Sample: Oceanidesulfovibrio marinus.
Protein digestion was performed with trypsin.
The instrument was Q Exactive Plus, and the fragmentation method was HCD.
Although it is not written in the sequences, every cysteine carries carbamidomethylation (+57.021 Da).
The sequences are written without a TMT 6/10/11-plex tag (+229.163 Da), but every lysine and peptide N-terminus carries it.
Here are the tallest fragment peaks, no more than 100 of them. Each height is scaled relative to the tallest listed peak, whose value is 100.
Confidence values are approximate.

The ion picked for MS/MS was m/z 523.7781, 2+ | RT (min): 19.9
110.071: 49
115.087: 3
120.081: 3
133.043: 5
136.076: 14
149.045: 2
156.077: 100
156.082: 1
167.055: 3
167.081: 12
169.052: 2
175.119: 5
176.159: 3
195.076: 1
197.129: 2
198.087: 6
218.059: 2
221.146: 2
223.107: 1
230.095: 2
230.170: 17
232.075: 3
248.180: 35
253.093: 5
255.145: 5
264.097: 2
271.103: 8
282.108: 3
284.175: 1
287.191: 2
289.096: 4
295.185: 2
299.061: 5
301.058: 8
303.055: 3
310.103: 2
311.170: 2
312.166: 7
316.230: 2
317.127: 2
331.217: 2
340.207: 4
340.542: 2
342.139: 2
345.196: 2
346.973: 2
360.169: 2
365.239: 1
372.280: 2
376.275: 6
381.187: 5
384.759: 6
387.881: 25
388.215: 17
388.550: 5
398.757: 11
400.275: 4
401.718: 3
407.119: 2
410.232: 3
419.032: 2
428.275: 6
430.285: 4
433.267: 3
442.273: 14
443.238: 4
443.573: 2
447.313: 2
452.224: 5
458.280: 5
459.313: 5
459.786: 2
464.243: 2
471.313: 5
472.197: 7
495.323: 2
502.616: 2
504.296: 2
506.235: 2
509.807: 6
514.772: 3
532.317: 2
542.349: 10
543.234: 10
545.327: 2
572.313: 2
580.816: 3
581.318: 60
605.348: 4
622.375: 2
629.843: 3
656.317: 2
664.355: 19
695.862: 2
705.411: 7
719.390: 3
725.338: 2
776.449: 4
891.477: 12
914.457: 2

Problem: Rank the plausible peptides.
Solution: GIAAYADH (prob. 99%)

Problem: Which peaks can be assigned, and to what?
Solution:
156.077 y1
110.071 Imm-H
230.170 cleaved tag
136.076 Imm-Y
891.477 b7
542.349 b4
271.103 y2
705.411 b5
253.093 y2-H2O
471.313 b3
400.275 b2
776.449 b6
514.772 prec-H2O(2+)
287.191 b1
342.139 y3
372.280 a2

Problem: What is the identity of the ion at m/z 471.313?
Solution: m/z 471.313 is due to b3, that is, the first 3 residues (GIA), charge 1+.

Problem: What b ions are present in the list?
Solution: b1, b2, b3, b4, b5, b6 and b7.

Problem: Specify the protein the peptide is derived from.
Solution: Hydroxylamine reductase (priS, A0ABX6NGL5), residues 155 to 162; it is shared, with other genes numbering 1.

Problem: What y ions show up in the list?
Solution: y1, y2 and y3.